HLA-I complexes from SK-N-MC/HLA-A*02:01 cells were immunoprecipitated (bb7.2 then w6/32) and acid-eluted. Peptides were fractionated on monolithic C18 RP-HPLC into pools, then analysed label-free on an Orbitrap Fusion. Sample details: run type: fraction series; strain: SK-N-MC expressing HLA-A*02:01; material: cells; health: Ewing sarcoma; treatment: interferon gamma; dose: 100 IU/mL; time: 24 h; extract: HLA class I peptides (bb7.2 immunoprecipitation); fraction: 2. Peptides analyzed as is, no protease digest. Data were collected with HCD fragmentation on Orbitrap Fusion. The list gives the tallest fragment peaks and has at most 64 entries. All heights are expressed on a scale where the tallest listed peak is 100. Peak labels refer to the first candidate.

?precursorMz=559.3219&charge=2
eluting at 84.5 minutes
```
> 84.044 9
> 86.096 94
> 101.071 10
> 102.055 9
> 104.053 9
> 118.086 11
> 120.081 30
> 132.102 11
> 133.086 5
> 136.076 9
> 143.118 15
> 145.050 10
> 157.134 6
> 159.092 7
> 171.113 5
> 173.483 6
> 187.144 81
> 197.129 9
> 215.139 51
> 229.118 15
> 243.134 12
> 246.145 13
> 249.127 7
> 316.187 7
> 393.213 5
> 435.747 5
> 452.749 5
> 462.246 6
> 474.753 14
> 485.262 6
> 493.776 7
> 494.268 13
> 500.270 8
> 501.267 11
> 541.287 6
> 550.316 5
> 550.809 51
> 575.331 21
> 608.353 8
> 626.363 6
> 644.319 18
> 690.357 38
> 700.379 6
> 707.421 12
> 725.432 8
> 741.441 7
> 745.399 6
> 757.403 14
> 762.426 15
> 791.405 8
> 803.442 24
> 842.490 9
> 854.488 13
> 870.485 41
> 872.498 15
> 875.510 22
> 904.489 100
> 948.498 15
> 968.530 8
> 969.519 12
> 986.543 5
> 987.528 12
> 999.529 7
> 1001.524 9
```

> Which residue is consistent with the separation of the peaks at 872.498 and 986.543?
The distance between the peaks is 114.045, which fits the residue mass of asparagine (N), 114.043.

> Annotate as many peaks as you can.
[(132.102, "y(1) +I"), (246.145, "y(2) +N"), (393.213, "y(3) +F"), (762.426, "y(6) +NRV"), (875.510, "y(7) +L"), (243.134, "b(2) +EL"), (626.363, "b(5) +LNR"), (725.432, "b(6) +V"), (872.498, "b(7) +F"), (986.543, "b(8) +N"), (493.776, "b(8)^2"), (229.118, "y(2)-NH3"), (745.399, "y(6)-NH3"), (608.353, "b(5)-H2O"), (707.421, "b(6)-H2O"), (854.488, "b(7)-H2O"), (968.530, "b(8)-H2O"), (969.519, "b(8)-NH3"), (485.262, "b(8)-NH3^2"), (102.055, "a(1)"), (215.139, "a(2)"), (550.316, "precursor-H2O^2"), (550.809, "precursor-NH3^2"), (84.044, "Imm-E-H2O"), (86.096, "Imm-L/I"), (120.081, "Imm-F")]

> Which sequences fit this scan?
ELLNRVFNI
Conf.: 0.99
Likely also present: GLPRFGIEMV (2+, m/z 559.81): y(1) 118.086, b(2) 171.113, y(2) 249.127, b(7) 741.441, b(8) 870.485, y(8) 948.498, b(9) 1001.524